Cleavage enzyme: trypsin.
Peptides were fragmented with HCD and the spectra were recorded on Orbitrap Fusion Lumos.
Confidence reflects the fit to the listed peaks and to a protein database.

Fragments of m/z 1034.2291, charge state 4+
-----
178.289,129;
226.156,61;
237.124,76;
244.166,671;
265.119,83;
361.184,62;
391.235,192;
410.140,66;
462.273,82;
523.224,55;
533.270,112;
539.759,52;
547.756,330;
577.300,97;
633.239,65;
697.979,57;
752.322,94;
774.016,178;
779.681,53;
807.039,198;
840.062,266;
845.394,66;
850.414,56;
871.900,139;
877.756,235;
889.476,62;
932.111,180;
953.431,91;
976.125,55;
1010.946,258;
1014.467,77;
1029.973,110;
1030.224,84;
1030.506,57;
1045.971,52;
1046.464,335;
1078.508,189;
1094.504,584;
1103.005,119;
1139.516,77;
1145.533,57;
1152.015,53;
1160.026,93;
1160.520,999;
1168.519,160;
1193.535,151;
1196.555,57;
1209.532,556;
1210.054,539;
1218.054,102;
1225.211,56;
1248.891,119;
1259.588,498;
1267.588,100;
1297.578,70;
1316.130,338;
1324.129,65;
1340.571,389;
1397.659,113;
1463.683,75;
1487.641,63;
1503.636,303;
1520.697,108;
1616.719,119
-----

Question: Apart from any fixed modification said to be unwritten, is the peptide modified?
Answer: Yes. To be listed: deamidation on N4, oxidation on M28 and carbamidomethylation on C29.

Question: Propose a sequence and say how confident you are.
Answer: TYLN[+0.9840]GDHVTHPDFMLYDALDVVLYMDPM[+15.9949]C[+57.0215]LDAFPK
ID confidence: 0.85
Lower-ranked matches: something unlisted, 0.15

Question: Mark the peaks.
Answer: 226.156 is y2-H2O, 237.124 is a2, 244.166 is y2, 265.119 is b2, 391.235 is y3, 410.140 is internal-YMD, 462.273 is y4, 523.224 is internal-MLYD, 547.756 is y9++, 577.300 is y5, 633.239 is internal-PM[+15.9949]C[+57.0215]LD, 697.979 is b18+++, 752.322 is y12++, 774.016 is b20+++, 807.039 is b21+++, 840.062 is b22+++, 850.414 is y7, 871.900 is b15++, 877.756 is b23+++, 932.111 is b24+++, 953.431 is b16++, 1010.946 is b17++, 1029.973 is p-NH3++++, 1030.224 is p-NH3++++ iso1, 1030.506 is y9-CH4SO, 1046.464 is b18++, 1078.508 is y27+++, 1094.504 is y9, 1103.005 is b19++, 1139.516 is b10, 1145.533 is y10-CH4SO, 1152.015 is b20-NH3++, 1160.520 is b20++, 1196.555 is y20++, 1209.532 is y10, 1210.054 is b21++, 1259.588 is b22++, 1297.578 is b33+++, 1316.130 is b23++, 1340.571 is y11, 1397.659 is b24++, 1503.636 is y12, 1520.697 is b26++, 1616.719 is y13

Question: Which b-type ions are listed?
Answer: b2, b10, b15, b16, b17, b18, b19, b20, b21, b22, b23, b24, b26 and b33.

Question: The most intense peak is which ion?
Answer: The identity of the m/z 1160.520 peak is b20++: the first 20 residues (TYLNGDHVTHPDFMLYDALD), charge 2+.

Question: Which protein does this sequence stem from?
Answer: Glutathione S-transferase class-mu 26 kDa isozyme (P08515, Schistosoma japonicum), residues 141 to 175.